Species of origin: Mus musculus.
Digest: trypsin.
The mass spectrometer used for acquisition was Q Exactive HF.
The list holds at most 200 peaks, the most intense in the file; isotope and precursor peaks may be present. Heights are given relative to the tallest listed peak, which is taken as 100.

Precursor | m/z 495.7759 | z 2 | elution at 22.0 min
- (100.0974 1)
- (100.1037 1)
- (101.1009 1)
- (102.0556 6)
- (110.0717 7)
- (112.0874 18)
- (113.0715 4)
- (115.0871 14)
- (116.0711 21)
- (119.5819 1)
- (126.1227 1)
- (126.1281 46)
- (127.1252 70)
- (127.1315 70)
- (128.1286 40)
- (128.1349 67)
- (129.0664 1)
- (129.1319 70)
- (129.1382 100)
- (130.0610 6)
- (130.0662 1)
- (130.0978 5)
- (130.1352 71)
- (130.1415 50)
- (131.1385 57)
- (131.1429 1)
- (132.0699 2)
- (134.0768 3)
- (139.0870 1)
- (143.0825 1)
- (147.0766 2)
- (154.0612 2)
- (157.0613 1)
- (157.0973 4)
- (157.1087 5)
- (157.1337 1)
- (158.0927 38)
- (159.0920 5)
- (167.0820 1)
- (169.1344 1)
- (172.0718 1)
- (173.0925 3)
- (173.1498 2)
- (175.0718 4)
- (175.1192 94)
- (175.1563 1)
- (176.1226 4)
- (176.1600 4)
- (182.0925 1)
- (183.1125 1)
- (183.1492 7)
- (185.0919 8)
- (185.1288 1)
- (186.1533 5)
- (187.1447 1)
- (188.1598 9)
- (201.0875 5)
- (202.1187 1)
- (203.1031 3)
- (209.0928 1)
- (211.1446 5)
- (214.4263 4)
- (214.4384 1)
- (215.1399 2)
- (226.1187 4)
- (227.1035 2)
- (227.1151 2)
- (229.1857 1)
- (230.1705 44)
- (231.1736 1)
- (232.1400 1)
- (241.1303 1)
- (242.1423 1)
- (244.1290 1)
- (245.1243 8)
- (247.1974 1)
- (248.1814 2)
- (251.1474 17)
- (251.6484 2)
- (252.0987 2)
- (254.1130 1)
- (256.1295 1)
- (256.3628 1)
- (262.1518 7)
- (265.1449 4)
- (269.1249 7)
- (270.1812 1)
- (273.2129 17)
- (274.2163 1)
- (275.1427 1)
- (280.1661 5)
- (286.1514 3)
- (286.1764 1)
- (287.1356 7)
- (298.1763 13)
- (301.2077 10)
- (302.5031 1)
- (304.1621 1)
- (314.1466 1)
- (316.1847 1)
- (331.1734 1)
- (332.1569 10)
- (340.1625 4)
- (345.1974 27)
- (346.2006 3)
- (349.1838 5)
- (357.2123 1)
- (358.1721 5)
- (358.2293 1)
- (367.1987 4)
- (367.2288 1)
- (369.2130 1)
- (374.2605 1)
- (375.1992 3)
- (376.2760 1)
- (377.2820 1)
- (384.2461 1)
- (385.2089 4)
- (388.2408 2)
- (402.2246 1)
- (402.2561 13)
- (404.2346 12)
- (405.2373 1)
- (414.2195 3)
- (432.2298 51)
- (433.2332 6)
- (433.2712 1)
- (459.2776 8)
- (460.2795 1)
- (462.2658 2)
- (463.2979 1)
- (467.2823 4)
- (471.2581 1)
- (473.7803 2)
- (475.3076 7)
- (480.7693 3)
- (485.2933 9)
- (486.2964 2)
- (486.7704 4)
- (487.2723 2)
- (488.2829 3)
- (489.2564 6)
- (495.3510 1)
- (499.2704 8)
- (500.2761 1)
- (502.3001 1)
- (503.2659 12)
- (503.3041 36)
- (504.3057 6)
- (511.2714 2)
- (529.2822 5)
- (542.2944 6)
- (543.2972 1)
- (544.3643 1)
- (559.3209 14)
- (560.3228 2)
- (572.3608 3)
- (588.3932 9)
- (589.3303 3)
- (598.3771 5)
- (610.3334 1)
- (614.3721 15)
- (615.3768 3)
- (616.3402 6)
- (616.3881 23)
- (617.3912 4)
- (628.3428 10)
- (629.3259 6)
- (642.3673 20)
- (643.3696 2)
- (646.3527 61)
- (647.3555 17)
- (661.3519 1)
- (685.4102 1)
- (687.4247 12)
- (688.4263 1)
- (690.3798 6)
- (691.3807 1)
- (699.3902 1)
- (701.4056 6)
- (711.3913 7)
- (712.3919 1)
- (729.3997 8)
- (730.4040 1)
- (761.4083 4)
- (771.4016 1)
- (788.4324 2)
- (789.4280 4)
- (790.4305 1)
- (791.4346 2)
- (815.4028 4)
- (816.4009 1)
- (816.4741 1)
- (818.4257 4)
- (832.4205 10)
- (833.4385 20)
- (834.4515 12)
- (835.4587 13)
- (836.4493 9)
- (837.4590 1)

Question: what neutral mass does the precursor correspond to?
Taking the proton mass 1.00728 off the m/z and then multiplying by 2 gives 989.537 Da.

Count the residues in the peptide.
7 residues long.

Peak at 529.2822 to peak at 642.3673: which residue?
Observed difference: 113.0851. Matching residue: leucine or isoleucine (L/I). Residue mass: 113.0841.

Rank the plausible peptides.
[+229.1629]-DSPLSSR
Confidence: near certain, 99%

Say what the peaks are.
112.0874 -> imm. R-NH3 | 126.1227 -> tag reporter | 126.1281 -> tag reporter | 127.1252 -> tag reporter | 127.1315 -> tag reporter | 128.1286 -> tag reporter | 128.1349 -> tag reporter | 129.1319 -> tag reporter | 129.1382 -> tag reporter | 130.1352 -> tag reporter | 130.1415 -> tag reporter | 131.1385 -> tag reporter | 131.1429 -> tag reporter | 147.0766 -> int(SS-CO) | 157.0613 -> int(SS-H2O) | 157.0973 -> int(SP-CO) | 157.1087 -> y1-H2O | 158.0927 -> y1-NH3 | 167.0820 -> int(SP-H2O) | 175.0718 -> int(SS) | 175.1192 -> y1 | 176.1226 -> y1 isotope | 183.1492 -> int(PL-CO) | 185.0919 -> int(SP) | 211.1446 -> int(PL) | 230.1705 -> tag ion | 231.1736 -> tag ion isotope | 245.1243 -> y2-NH3 | 262.1518 -> y2 | 280.1661 -> y5++ | 298.1763 -> int(SPL) | 331.1734 -> y3-H2O | 332.1569 -> y3-NH3 | 345.1974 -> b1 | 346.2006 -> b1 isotope | 349.1838 -> y3 | 385.2089 -> int(SPLS) | 404.2346 -> a2 | 405.2373 -> a2 isotope | 414.2195 -> b2-H2O | 432.2298 -> b2 | 433.2332 -> b2 isotope | 462.2658 -> y4 | 486.7704 -> precursor-H2O++ | 487.2723 -> precursor-H2O++ isotope | 511.2714 -> b3-H2O | 529.2822 -> b3 | 542.2944 -> y5-NH3 | 543.2972 -> y5-NH3 isotope | 559.3209 -> y5 | 560.3228 -> y5 isotope | 614.3721 -> a4 | 615.3768 -> a4 isotope | 628.3428 -> y6-H2O | 629.3259 -> y6-NH3 | 642.3673 -> b4 | 643.3696 -> b4 isotope | 646.3527 -> y6 | 647.3555 -> y6 isotope | 701.4056 -> a5 | 711.3913 -> b5-H2O | 712.3919 -> b5-H2O isotope | 729.3997 -> b5 | 730.4040 -> b5 isotope
Probably mixed in: [+229.1629]-ATTLAER, 2+, precursor 495.79. Ions: 304.1621 -> y2 | 375.1992 -> y3 | 402.2561 -> b2 | 488.2829 -> y4 | 503.3041 -> b3 | 589.3303 -> y5 | 616.3881 -> b4 | 687.4247 -> b5 | 690.3798 -> y6